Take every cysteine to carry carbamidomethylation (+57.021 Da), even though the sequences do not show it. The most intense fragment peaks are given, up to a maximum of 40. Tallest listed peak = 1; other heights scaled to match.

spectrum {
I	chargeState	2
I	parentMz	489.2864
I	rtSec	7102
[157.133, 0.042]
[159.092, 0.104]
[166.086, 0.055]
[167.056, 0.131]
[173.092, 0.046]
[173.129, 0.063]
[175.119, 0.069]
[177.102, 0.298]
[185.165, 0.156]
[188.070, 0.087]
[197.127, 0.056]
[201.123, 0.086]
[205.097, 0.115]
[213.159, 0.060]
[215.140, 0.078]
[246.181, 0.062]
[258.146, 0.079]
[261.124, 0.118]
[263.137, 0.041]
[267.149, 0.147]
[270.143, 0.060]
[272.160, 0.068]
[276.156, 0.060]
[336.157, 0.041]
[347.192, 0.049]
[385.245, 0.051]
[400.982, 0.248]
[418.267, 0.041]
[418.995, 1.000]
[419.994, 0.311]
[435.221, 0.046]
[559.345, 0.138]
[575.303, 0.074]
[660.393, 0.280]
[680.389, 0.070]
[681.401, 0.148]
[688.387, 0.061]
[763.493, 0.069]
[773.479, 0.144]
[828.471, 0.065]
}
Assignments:
- a2, 177.102
- b2, 205.097
- y2-H2O, 258.146
- ITG internal, 272.160
- y2, 276.156
- ITGL internal, 385.245
- y5, 559.345
- y6, 660.393
- y7, 773.479
Candidates:
1. GFITGLLEK	firm, 99%
Mods: none
Intensity explained: 25%
Bonds covered: 4 of 8
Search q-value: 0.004
Protein match: NADH dehydrogenase I chain L (nuoL2, O67027)
Protein positions: 682-690
Protein's organism: Aquifex aeolicus
Neutral mass: 976.558 Da
Peptide ends: one end was not made by the enzyme
Residues the ladder does not order: G1-F2, G5-L7, E8-K9

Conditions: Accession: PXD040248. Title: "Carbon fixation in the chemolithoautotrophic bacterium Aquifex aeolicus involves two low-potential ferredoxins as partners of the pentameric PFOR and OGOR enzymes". Source species: Aquifex aeolicus. Experimental condition: strain: VF5; material: cells; medium: SME mineral medium with thiosulfate under H2/CO2; time: late exponential phase; extract: total protein extract (5% SDS), S-Trap digestion. The proteins were cleaved with trypsin. How were the spectra acquired? On Q Exactive, using HCD.